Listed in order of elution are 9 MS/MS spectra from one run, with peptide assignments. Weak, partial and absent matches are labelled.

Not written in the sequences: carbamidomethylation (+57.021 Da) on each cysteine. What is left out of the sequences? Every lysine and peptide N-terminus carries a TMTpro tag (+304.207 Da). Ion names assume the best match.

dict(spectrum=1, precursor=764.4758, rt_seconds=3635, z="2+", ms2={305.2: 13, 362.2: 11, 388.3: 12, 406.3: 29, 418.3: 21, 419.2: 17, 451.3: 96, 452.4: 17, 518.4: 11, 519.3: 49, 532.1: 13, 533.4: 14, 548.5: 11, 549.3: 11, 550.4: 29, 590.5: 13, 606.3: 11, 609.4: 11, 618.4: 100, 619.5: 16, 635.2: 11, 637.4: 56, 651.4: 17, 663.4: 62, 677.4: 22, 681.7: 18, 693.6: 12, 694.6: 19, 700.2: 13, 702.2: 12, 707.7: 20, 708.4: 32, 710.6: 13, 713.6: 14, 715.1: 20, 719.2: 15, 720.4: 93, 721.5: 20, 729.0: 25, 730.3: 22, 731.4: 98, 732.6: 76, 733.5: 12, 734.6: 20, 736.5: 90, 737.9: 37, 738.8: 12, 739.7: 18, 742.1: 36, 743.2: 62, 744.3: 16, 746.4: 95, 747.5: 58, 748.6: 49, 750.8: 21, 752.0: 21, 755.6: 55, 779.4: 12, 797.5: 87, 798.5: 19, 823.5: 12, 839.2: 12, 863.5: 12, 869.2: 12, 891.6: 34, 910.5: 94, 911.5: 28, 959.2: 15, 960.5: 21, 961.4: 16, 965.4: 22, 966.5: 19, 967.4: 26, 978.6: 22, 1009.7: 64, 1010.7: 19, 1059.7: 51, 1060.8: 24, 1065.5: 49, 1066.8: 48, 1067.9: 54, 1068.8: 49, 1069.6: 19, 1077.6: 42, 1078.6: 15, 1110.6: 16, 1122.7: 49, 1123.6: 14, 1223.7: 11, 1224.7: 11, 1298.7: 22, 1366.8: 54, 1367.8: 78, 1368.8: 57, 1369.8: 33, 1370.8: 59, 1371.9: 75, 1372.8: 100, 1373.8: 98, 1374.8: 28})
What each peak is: 451.3 -> y1 | 550.4 -> y2 | 637.4 -> y3 | 797.5 -> y4 | 910.5 -> y5 | 1009.7 -> y6 | 1122.7 -> y7 | 406.3 -> b1 | 519.3 -> b2 | 618.4 -> b3 | 731.4 -> b4 | 891.6 -> b5 | 978.6 -> b6 | 1077.6 -> b7 | 533.4 -> y2-17 | 779.4 -> y4-18 | 960.5 -> b6-18 | 590.5 -> a3 | 755.6 -> precursor-18^2 | 452.4 -> y1+i | 798.5 -> y4+i | 911.5 -> y5+i | 961.4 -> b6-18+i | 1010.7 -> y6+i | 1078.6 -> b7+i | 1123.6 -> y7+i
Hits: {"TLVLCSVK": "very strong, 99%"}
Theoretical neutral mass: 1526.9351 Da
Bonds covered: 7 of 7
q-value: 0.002
Order not fixed by the main ion series: none

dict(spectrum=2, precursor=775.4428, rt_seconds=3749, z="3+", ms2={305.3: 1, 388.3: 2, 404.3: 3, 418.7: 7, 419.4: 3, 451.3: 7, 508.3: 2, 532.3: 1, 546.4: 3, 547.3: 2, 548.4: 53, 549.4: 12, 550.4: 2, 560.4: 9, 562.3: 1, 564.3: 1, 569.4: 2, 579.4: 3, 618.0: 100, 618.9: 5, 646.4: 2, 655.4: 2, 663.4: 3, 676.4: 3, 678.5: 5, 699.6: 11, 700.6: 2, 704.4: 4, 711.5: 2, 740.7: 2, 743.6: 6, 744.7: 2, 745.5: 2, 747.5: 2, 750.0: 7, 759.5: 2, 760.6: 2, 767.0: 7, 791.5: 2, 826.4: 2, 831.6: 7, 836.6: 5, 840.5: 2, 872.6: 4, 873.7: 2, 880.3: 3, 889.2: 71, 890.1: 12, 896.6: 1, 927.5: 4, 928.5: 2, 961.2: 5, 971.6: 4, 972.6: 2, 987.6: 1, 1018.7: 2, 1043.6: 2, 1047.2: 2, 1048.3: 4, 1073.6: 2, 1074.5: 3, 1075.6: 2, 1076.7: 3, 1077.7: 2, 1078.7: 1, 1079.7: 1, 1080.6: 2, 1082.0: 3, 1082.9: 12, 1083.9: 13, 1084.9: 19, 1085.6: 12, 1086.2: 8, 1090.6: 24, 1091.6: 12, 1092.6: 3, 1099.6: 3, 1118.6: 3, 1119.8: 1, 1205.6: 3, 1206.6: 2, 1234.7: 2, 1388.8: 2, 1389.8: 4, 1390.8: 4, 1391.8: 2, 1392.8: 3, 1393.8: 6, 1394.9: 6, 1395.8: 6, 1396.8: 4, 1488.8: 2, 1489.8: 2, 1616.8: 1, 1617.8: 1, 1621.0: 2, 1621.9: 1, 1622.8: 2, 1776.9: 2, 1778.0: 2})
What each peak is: 451.3 -> y1 | 548.4 -> y2 | 663.4 -> y3 | 826.4 -> y4 | 927.5 -> y5 | 1090.6 -> y6 | 1205.6 -> y7 | 1488.8 -> y9 | 961.2 -> y10^2 | 404.3 -> b1 | 836.6 -> b2 | 560.4 -> b4^2 | 1234.7 -> b5 | 618.0 -> b5^2 | 699.6 -> b6^2 | 750.0 -> b7^2 | 831.6 -> b8^2 | 1776.9 -> b9 | 889.2 -> b9^2 | 646.4 -> y3-17 | 549.4 -> y2+i | 928.5 -> y5+i | 1091.6 -> y6+i | 1206.6 -> y7+i | 1489.8 -> y9+i | 1778.0 -> b9+i
Hits: {"VKPWN(deam)YTYDPK": "very strong, 99%"}
Theoretical neutral mass: 2323.3034 Da
Bonds covered: 9 of 10
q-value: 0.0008
Order not fixed by the main ion series: P3-W4

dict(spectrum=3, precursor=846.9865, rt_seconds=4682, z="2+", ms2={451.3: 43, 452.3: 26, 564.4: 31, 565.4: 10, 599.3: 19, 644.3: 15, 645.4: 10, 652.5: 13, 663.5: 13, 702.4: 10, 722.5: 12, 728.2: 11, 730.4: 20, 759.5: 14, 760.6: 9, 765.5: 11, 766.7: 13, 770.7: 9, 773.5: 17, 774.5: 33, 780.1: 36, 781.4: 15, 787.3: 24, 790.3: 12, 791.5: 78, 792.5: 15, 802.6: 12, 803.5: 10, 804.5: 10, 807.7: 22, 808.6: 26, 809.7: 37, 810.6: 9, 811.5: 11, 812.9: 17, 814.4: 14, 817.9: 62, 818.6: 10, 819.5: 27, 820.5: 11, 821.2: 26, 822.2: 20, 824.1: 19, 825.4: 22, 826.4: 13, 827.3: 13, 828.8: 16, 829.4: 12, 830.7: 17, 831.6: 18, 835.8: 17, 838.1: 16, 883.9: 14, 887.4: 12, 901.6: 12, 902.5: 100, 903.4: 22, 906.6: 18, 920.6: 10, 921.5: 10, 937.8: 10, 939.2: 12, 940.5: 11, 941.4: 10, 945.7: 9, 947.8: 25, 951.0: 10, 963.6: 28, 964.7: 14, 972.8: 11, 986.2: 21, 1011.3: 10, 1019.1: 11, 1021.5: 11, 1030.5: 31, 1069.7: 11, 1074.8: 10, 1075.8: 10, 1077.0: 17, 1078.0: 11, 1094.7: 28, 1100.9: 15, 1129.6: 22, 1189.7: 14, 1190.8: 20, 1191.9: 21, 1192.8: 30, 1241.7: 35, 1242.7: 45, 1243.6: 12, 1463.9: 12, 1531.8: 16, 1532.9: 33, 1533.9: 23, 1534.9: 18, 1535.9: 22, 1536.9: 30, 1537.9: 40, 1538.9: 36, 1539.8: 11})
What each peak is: 451.3 -> y1 | 564.4 -> y2 | 663.5 -> y3 | 791.5 -> y4 | 906.6 -> y5 | 963.6 -> y6 | 1094.7 -> y7 | 1241.7 -> y8 | 452.3 -> b1 | 599.3 -> b2 | 730.4 -> b3 | 902.5 -> b5 | 1030.5 -> b6 | 1129.6 -> b7 | 1242.7 -> b8 | 774.5 -> y4-17 | 702.4 -> a3 | 838.1 -> precursor-18^2 | 565.4 -> y2+i | 792.5 -> y4+i | 903.4 -> b5+i | 964.7 -> y6+i | 1243.6 -> b8+i
Hits: {"FFMGN(deam)QVLK": "very strong, 98%"}
Theoretical neutral mass: 1691.9566 Da
Bonds covered: 8 of 8
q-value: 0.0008
Order not fixed by the main ion series: none

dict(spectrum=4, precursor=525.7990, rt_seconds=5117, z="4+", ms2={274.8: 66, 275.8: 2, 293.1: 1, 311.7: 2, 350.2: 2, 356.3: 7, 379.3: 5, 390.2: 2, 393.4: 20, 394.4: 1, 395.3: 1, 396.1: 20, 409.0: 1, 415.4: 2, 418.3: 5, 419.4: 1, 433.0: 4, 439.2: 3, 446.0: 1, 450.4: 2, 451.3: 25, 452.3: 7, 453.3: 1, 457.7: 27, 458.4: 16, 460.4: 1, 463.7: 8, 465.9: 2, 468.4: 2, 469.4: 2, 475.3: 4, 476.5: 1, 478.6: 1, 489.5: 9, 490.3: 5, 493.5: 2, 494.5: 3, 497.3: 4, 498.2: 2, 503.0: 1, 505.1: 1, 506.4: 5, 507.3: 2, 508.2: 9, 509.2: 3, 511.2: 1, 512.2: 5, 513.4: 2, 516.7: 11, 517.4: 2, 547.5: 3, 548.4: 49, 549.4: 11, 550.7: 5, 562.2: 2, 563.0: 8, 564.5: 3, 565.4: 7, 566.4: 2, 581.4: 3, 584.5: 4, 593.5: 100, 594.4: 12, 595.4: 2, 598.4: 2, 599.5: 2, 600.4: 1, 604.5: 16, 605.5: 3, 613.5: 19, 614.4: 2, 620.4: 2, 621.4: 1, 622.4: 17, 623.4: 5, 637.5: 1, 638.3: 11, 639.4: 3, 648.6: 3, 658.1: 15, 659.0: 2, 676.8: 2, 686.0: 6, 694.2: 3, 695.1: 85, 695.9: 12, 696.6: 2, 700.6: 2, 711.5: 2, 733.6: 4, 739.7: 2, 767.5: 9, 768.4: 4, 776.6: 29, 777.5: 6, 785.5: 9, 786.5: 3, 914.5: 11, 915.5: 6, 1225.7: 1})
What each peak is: 451.3 -> y1 | 548.4 -> y2 | 274.8 -> y2^2 | 711.5 -> y3 | 356.3 -> y3^2 | 494.5 -> y5^2 | 593.5 -> y7^2 | 658.1 -> y8^2 | 418.3 -> b1 | 565.4 -> b2 | 622.4 -> b3 | 785.5 -> b4 | 393.4 -> b4^2 | 914.5 -> b5 | 506.4 -> b6^2 | 1225.7 -> b8 | 613.5 -> b8^2 | 695.1 -> b9^2 | 776.6 -> b10^2 | 547.5 -> b2-18 | 497.3 -> b6-18^2 | 604.5 -> b8-18^2 or b3-18 | 767.5 -> b10-18^2 or b4-18 | 419.4 -> b1+i | 452.3 -> y1+i | 549.4 -> y2+i | 566.4 -> b2+i | 623.4 -> b3+i | 786.5 -> b4+i | 915.5 -> b5+i
Hits: {"LFGYEPTIYYPK as its M+1 isotope": "very strong, 99%"}
Theoretical neutral mass: 2098.1636 Da
Bonds covered: 11 of 11
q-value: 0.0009
Order not fixed by the main ion series: none

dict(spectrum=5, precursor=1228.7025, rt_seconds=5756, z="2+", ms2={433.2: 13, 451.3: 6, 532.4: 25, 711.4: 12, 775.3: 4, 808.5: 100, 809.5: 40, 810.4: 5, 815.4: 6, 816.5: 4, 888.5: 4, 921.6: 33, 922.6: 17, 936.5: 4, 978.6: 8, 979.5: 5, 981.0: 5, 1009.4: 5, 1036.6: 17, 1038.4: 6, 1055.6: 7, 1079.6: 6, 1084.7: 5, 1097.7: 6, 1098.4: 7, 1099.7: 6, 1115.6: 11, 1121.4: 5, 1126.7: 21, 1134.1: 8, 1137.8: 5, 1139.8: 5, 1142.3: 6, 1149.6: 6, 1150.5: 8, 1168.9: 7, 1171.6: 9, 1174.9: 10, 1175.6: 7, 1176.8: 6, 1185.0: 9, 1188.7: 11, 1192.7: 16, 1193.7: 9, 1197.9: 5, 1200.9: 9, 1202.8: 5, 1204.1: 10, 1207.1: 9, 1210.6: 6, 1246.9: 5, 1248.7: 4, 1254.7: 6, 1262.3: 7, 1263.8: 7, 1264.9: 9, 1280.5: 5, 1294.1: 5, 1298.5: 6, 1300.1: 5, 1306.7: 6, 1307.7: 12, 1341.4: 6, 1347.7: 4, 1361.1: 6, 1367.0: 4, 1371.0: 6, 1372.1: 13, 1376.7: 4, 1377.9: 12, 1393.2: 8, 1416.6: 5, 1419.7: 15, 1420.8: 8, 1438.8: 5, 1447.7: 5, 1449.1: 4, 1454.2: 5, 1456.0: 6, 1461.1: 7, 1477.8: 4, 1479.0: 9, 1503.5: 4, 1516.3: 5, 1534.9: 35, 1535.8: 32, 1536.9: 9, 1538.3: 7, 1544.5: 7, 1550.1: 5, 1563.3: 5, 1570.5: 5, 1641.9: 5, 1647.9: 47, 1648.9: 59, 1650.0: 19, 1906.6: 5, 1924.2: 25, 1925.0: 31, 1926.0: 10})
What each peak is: 451.3 -> y1 | 711.4 -> y3 | 808.5 -> y4 | 921.6 -> y5 | 1036.6 -> y6 | 1149.6 -> y7 | 1263.8 -> y8 | 1477.8 -> y10 | 1924.2 -> y13 | 433.2 -> b2 | 532.4 -> b3 | 815.4 -> b5 | 978.6 -> b6 | 1079.6 -> b7 | 1192.7 -> b8 | 1306.7 -> b9 | 1419.7 -> b10 | 1534.9 -> b11 | 1647.9 -> b12 | 809.5 -> y4+i | 922.6 -> y5+i | 979.5 -> b6+i | 1193.7 -> b8+i | 1420.8 -> b10+i | 1535.8 -> b11+i | 1648.9 -> b12+i | 1925.0 -> y13+i
Hits: {"GAVPWYTINLDLPPYK as its M+1 isotope": "very strong, 98%"}
Theoretical neutral mass: 2454.3808 Da
Bonds covered: 12 of 15
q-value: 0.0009
Order not fixed by the main ion series: G1-A2, P4-W5, P14-Y15

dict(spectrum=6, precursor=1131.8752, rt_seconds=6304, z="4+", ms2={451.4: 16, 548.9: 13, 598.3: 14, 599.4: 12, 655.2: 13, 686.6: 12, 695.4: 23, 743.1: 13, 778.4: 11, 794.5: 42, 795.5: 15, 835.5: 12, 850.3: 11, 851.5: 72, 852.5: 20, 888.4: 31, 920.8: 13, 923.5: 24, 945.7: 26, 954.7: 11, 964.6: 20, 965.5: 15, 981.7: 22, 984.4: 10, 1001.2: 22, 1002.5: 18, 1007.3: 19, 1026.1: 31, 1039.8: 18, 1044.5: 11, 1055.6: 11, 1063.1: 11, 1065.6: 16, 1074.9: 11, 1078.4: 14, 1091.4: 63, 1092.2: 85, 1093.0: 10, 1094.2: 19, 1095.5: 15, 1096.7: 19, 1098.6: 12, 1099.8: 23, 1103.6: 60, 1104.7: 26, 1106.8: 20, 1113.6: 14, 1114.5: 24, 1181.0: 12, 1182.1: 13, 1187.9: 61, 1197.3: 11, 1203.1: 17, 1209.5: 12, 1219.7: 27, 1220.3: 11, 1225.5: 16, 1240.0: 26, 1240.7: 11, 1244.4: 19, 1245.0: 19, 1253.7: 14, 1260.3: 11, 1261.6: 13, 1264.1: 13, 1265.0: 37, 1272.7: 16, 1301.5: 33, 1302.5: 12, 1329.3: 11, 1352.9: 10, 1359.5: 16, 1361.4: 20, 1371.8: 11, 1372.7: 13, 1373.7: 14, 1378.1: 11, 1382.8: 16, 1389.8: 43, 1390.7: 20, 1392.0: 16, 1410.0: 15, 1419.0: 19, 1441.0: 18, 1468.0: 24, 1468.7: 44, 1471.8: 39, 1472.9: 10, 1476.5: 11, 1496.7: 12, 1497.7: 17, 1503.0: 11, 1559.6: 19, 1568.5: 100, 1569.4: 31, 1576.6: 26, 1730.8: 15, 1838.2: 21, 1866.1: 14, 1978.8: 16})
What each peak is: 451.4 -> y1 | 598.3 -> y2 | 794.5 -> y4 | 851.5 -> y5 | 964.6 -> y6 | 1065.6 -> y7 | 1389.8 -> y10 | 695.4 -> y10^2 | 923.5 -> b6 | 1026.1 -> b17^2 | 1091.4 -> b18^2 | 1197.3 -> b20^2 | 1261.6 -> b21^2 | 1361.4 -> b23^2 | 1468.7 -> b25^2 | 1568.5 -> b27^2 | 1730.8 -> b30^2 | 1866.1 -> b33^2 | 1371.8 -> y10-18 | 1471.8 -> b12-18 | 1002.5 -> b7-18 or y16^2 | 1503.0 -> y11 or b26-18^2 | 795.5 -> y4+i | 852.5 -> y5+i | 965.5 -> y6+i | 1390.7 -> y10+i | 1472.9 -> b12-18+i
Hits: {"N(deam)SFGVIPSTPLAIHTPLMPNQSIDVSLPLNTLGPVM(ox)K": "moderate, 80%"}

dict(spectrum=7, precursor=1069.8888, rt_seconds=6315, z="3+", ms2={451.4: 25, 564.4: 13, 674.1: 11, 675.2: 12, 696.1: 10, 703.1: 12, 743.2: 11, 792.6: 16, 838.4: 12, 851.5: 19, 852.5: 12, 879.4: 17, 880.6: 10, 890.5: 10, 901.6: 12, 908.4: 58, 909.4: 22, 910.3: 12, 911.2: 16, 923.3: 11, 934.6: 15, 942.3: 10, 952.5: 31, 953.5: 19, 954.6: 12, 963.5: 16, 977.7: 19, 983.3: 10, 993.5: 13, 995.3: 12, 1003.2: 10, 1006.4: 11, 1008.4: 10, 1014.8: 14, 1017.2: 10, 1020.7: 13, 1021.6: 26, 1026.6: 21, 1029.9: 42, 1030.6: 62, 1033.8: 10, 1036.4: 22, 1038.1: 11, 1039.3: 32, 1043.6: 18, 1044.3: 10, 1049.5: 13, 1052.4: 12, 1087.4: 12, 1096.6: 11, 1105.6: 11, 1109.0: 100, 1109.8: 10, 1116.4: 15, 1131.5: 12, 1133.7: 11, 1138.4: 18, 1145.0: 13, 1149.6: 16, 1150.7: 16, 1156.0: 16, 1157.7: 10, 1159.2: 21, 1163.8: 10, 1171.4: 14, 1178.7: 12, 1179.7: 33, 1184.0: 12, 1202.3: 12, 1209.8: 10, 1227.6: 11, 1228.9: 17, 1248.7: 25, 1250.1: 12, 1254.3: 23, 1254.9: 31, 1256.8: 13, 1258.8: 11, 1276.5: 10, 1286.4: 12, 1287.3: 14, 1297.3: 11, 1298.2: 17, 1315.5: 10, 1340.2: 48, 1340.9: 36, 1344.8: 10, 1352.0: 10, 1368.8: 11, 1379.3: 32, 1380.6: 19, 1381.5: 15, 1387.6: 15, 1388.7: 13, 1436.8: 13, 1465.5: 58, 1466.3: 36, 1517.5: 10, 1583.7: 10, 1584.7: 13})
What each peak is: 451.4 -> y1 | 564.4 -> y2 | 851.5 -> y5 | 908.4 -> y6 | 1036.4 -> y7 | 1149.6 -> y8 | 911.2 -> y14^2 | 879.4 -> b5 | 1026.6 -> b6 | 1387.6 -> b9 | 792.6 -> b11^2 | 1029.9 -> b15^2 | 1379.3 -> b22^2 | 890.5 -> y6-18 | 852.5 -> y5+i | 880.6 -> b5+i | 1388.7 -> b9+i
Hits: {"CMVALFSNCPVAYQILQGN(deam)GDLK": "strong, 95%"}
Theoretical neutral mass: 3206.6423 Da
Bonds covered: 10 of 22
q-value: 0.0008
Order not fixed by the main ion series: C1-L5, S7-C9, P10-V11, A12-I15, N19-D21

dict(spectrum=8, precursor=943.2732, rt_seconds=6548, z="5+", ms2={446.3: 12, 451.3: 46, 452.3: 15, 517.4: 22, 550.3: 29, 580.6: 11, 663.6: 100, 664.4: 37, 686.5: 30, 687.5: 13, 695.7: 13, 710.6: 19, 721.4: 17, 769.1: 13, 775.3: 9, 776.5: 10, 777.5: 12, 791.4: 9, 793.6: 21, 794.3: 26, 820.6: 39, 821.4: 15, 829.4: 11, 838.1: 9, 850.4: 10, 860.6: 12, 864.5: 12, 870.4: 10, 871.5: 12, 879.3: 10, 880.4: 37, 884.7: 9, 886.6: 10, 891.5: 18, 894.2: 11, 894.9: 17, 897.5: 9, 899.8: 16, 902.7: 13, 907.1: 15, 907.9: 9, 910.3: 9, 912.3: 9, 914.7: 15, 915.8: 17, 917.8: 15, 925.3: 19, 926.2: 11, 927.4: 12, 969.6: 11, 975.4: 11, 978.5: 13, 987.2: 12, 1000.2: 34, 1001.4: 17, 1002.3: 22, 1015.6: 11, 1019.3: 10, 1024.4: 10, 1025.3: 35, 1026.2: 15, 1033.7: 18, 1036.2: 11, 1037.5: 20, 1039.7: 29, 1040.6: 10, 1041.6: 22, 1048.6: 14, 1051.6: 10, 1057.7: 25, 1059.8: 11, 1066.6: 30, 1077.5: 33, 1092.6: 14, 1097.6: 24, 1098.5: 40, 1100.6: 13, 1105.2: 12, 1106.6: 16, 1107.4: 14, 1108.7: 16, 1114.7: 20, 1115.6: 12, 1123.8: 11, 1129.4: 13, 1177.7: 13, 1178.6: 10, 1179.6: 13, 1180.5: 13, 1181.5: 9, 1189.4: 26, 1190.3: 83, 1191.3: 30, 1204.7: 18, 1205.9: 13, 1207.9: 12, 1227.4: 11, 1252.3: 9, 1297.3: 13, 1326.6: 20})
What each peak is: 451.3 -> y1 | 550.3 -> y2 | 663.6 -> y3 | 776.5 -> y4 | 1033.7 -> y6 | 1204.7 -> y8 | 1000.2 -> y15^2 | 1252.3 -> y20^2 | 721.4 -> b4 | 820.6 -> b5 | 891.5 -> b6 | 1051.6 -> b7 | 1179.6 -> b8 | 1326.6 -> b9 | 452.3 -> y1+i | 821.4 -> b5+i | 1205.9 -> y8+i
Hits: {"GPVYVACQFPISLLQACSGMNDPDFGYSQGNPCILVK as its M+1 isotope": "strong, 95%"}
Theoretical neutral mass: 4710.3240 Da
Bonds covered: 14 of 36
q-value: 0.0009
Order not fixed by the main ion series: G1-Y4, P10-C17, S18-D22, P23-Q29, G30-N31, P32-C33

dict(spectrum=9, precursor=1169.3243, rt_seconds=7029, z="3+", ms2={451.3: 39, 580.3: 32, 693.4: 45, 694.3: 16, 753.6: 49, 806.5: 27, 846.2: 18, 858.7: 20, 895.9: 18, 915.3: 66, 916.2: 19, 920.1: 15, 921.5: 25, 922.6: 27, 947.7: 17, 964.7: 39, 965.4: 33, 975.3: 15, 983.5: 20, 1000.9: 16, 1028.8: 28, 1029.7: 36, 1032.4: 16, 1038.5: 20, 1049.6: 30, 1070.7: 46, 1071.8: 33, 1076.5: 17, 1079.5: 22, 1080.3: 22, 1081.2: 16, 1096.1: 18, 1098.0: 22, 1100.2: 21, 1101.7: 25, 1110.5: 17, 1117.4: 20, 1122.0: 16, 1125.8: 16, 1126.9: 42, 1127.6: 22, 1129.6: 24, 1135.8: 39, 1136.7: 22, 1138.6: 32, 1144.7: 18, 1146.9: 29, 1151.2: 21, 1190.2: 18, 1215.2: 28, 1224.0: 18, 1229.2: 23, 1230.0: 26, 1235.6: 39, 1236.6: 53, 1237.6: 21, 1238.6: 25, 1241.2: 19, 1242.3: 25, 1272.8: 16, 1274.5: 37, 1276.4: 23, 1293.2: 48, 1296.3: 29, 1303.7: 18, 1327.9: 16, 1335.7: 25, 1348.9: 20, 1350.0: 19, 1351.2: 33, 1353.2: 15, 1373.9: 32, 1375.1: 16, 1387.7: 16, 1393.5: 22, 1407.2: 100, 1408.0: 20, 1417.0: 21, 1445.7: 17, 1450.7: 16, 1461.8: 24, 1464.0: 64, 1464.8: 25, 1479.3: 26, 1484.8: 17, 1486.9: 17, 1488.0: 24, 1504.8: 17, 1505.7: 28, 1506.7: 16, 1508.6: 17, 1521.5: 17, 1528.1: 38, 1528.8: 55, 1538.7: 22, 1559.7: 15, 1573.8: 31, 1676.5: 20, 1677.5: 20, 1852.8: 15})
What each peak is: 451.3 -> y1 | 580.3 -> y2 | 693.4 -> y3 | 806.5 -> y4 | 921.5 -> y5 | 1049.6 -> y6 | 1235.6 -> y7 | 1101.7 -> y16^2 | 1508.6 -> y23^2 | 1303.7 -> b9 | 1505.7 -> b11 | 753.6 -> b11^2 | 858.7 -> b13^2 | 915.3 -> b14^2 | 964.7 -> b15^2 | 1028.8 -> b16^2 | 1135.8 -> b18^2 | 1407.2 -> b22^2 | 1528.1 -> b24^2 | 694.3 -> y3+i | 1506.7 -> b11+i
Hits: {"LAIIHCAGYSDPILVQTLWQDIIEK as its M+1 isotope": "weak, 55%", "LAIIHCAGYSDPILVQ(deam)TLWQDIIEK": "weak, 40%"}
Either deamidation, or the instrument picked a heavier isotope.

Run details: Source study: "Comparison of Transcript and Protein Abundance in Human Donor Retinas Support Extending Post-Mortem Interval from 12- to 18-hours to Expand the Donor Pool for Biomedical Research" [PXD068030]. Sample: Homo sapiens. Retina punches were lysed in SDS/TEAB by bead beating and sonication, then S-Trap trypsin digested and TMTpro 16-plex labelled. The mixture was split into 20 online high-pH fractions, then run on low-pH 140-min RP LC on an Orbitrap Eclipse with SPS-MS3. The sample: material: retina (macular punch inferior to fovea); mixed in multiplex: post-mortem interval 12 h and 18 h, 7 donors; fraction: high pH fraction 34% acetonitrile. Digestion was done with trypsin. The instrument in this experiment was Orbitrap Eclipse; ions were fragmented by CID. MS2 resolution: low (0.5 m/z tolerance).